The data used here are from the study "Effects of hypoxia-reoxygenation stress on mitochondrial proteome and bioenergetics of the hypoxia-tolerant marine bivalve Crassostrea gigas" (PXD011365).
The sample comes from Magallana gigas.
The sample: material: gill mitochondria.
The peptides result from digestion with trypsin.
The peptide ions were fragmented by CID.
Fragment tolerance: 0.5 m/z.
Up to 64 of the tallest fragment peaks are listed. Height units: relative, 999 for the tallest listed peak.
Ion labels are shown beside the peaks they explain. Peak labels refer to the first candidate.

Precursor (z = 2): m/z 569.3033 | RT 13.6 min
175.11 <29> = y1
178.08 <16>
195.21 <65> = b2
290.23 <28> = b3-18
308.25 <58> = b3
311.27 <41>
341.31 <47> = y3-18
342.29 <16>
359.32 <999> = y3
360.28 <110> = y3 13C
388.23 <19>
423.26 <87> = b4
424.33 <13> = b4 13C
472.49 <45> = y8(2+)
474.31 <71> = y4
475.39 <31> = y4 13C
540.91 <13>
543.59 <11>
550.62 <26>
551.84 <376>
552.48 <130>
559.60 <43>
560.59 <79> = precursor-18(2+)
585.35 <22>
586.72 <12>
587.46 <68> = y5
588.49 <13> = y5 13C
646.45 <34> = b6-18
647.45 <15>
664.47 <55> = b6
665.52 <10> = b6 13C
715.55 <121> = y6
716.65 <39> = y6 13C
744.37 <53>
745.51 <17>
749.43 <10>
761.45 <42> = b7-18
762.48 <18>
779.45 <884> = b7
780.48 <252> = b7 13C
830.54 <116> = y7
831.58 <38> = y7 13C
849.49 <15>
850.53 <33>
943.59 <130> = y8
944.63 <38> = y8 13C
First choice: GHLDKIDPSR
Certainty: very high, 99%
Modifications: none | Elemental formula: C48H80N16O16 | Precursor error: -1.6 ppm | Intensity explained: 80% | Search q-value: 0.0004 | Residues whose order the peaks leave open: G1-H2, P8-S9